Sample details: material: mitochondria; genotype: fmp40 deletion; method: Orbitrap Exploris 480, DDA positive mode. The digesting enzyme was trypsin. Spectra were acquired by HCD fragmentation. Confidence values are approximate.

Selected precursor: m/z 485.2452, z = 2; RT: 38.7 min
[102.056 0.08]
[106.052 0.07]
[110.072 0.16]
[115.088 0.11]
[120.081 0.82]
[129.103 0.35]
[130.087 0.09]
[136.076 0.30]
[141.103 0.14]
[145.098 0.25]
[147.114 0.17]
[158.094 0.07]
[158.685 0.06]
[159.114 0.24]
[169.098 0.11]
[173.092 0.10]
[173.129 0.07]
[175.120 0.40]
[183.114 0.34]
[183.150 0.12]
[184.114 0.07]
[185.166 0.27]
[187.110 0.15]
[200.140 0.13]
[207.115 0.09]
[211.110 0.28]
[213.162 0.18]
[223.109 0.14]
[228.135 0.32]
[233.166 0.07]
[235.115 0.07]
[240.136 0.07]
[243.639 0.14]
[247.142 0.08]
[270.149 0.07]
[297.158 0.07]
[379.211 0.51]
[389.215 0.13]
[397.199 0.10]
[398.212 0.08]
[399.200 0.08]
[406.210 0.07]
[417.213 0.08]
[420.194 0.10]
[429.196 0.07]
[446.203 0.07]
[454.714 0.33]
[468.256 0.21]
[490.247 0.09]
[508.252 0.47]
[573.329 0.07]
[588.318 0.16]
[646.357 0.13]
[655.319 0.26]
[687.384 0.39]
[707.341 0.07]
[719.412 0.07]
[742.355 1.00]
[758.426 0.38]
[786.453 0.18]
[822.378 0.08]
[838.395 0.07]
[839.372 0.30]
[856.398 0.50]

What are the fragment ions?
imm E 102.056, imm F 120.081, y1-NH3 158.094, y1 175.120, a2 200.140, b2-NH3 211.110, b2 228.135, b3-H2O 297.158, y3 379.211, y7-NH3++ 420.194, y4-H2O 490.247, y4 508.252, y5 655.319, y6 742.355, y7-H2O 838.395, y7-NH3 839.372, y7 856.398

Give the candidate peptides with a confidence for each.
LNSFEGFR
Chance of being right: 99%

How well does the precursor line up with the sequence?
The calculated value is m/z 485.2431, and the resulting error is +4.4 ppm.